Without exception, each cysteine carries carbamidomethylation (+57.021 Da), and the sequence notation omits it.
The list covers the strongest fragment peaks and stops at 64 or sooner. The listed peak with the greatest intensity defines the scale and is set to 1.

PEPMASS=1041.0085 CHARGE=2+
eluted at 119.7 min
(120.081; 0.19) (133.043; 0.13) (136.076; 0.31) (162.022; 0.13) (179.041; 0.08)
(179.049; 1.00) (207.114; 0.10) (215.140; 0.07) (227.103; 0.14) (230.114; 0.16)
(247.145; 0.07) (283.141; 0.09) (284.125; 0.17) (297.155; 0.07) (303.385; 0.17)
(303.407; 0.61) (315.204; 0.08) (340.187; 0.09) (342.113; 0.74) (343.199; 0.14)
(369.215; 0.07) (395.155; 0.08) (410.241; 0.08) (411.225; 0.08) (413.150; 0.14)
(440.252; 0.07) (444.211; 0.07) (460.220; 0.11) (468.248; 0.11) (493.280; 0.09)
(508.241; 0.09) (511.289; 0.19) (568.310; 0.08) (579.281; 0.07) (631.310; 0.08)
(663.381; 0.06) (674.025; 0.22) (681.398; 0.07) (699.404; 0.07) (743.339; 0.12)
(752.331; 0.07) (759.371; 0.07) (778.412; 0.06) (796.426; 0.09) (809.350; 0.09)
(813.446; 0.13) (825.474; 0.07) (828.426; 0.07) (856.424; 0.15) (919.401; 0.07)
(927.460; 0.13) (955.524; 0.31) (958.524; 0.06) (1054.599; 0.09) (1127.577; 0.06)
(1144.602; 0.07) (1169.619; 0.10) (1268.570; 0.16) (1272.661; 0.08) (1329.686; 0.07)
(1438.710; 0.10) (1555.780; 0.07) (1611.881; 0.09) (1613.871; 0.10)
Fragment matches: 133.04 (immonium C(cam)); 136.08 (immonium Y); 179.05 (y(1)); 215.14 (internal LT); 227.10 (internal PE); 283.14 (internal NPA); 284.13 (internal GPE); 315.20 (a(4)); 340.19 (internal PEI); 342.11 (y(2)); 343.20 (b(4)); 411.23 (internal PEIA); 413.15 (y(3)); 460.22 (internal PAYQ); 511.29 (b(6)-H2O); 568.31 (b(7)-H2O); 681.40 (b(8)-H2O); 699.40 (b(8)); 752.33 (y(6)); 796.43 (b(9)-NH3); 809.35 (y(7)); 813.45 (b(9)); 919.40 (y(8)-H2O); 1127.58 (b(12)-NH3); 1144.60 (b(12)); 1268.57 (y(11)); 1272.66 (b(13)); 1329.69 (b(14)); 1555.78 (b(16))
Putative peptide: AGLTSVGLNPAYQGPEIAYC - 99%
Elemental formula: C92H141N23O30S | Calculated monoisotopic mass: 2079.9935 Da | Mass error: +4.3 ppm | Share of listed intensity explained: 53% | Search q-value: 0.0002 | Source protein: Medium-chain acyl-CoA ligase ACSF2, mitochondrial (Acsf2, Q9VMR6) | Protein positions: 122-141 | Protein's organism: Drosophila melanogaster

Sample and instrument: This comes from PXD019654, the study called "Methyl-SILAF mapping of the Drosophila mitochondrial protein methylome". Sample species: Drosophila melanogaster. Proteolysis was carried out with trypsin. The fragments were produced by HCD.